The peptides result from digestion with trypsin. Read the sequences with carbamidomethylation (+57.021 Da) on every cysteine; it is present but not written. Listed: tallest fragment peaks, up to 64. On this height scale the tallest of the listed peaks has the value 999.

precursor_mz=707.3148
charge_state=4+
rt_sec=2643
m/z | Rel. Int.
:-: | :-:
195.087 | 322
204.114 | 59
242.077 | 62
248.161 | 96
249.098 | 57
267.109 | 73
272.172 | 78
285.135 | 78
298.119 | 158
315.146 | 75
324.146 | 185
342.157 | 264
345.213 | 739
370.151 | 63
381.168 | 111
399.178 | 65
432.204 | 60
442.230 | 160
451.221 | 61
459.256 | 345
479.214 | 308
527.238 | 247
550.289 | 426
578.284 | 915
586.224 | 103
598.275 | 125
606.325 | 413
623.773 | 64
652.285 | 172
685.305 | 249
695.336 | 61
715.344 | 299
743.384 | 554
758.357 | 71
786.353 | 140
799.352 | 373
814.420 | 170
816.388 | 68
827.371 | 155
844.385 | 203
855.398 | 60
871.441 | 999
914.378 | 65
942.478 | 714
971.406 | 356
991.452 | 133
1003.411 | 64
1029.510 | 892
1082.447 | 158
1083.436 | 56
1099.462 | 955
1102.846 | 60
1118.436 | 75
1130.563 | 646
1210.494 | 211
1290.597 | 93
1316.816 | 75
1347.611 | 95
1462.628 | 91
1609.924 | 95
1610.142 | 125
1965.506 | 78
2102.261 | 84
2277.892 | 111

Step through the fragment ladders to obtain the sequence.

The neutral mass is 2825.230 Da for the 4+ precursor at m/z 707.3148.

y ions, from the C-terminus, starting at water plus a proton (19.018):
y2 248.161: +229.143 = possibly K + T
y3 345.213: +97.052 = P
y4 459.256: +114.043 = N
y5 606.325: +147.069 = F
y6 743.384: +137.059 = H
y7 814.420: +71.036 = A
y8 871.441: +57.021 = G
y9 942.478: +71.037 = A
y10 1029.510: +87.032 = S
y11 1130.563: +101.053 = T
y12 1290.597: +160.034 = C(+57.02)
y13 1347.611: +57.014 = G
Going from the last y ion to the whole peptide (MH+): 1478.63 = a gap, left open

b ions: N-terminus first, starting mass one proton (1.007):
b2 195.087: +194.080 = possibly G + H
b3 342.157: +147.070 = F
b4 479.214: +137.057 = H
b5 578.284: +99.070 = V
b6 715.344: +137.060 = H
b7 844.385: +129.041 = E
b8 991.452: +147.067 = F

From b 991.452, y 1347.611 and the neutral mass: 488.18 = a gap, left open

What the steps support is [194.080 Da]FHVHEF[488.18 Da]GCTSAGAHFNP[229.143 Da]; they leave the rest open.

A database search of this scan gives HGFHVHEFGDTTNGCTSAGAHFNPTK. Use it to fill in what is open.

Gap 194.080 -> HG (194.080)
Gap 488.18 -> GDTTN (488.187)
Gap 229.143 -> TK (229.143)
Calculated mass 2825.236 Da; observed 2825.230 Da.

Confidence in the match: firm
Annotated peaks: 195.087 [b2] | 248.161 [y2] | 249.098 [int HE-H2O] | 267.109 [int HE] | 285.135 [int FH] | 324.146 [b3-H2O] | 342.157 [b3] | 345.213 [y3] | 399.178 [int HFN] | 442.230 [y4-NH3] | 451.221 [a4] | 459.256 [y4] | 479.214 [b4] | 550.289 [a5] | 578.284 [b5] | 606.325 [y5] | 623.773 [b11-H2O++] | 715.344 [b6] | 743.384 [y6] | 814.420 [y7] | 816.388 [a7] | 844.385 [b7] | 871.441 [y8] | 942.478 [y9] | 991.452 [b8] | 1029.510 [y10] | 1130.563 [y11] | 1290.597 [y12] | 1347.611 [y13]